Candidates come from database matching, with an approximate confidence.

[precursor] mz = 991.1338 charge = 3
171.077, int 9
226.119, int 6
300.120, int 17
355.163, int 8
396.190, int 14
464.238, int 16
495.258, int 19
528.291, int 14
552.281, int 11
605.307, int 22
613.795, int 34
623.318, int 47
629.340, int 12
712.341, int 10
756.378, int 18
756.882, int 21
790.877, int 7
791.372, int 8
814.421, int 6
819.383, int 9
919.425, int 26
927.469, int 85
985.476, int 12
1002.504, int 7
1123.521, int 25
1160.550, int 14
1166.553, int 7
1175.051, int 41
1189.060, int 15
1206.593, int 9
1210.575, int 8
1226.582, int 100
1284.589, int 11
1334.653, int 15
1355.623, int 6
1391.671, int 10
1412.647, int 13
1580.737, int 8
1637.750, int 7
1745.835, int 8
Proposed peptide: GPP[Oxidation]GAVGAPGPQGFQGPAGEP[Oxidation]GEP[Oxidation]GQTGPAGAR
Certainty: 55%
Also possible: GP[Oxidation]PGAVGAPGPQGFQGPAGEP[Oxidation]GEP[Oxidation]GQTGPAGAR (confidence 20%)
Localization is not certain.
Peak annotations (best match):
171.077,internal-P[Oxidation]G
226.119,internal-PQ
300.120,internal-GEP[Oxidation]
355.163,internal-PAGE
396.190,b5
464.238,y10++
495.258,b6
528.291,y6
552.281,b7
605.307,b8-H2O
613.795,y13++
623.318,b8
629.340,y7
790.877,y17++
791.372,y17++ isotope
814.421,y9
819.383,y18++
927.469,y10
1002.504,b12
1175.051,y25++
1206.593,b14
1210.575,y26++
1226.582,y13
1334.653,b15
1355.623,y14
1391.671,b16
1412.647,y15
1580.737,y17
1637.750,y18
1745.835,b20

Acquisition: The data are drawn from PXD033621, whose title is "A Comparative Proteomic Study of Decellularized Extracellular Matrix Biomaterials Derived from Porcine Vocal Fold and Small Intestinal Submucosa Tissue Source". Organism of origin: Sus scrofa. Experimental condition: material: vocal fold; treatment: decellularized. The digestion used trypsin. Instrument | Orbitrap Fusion.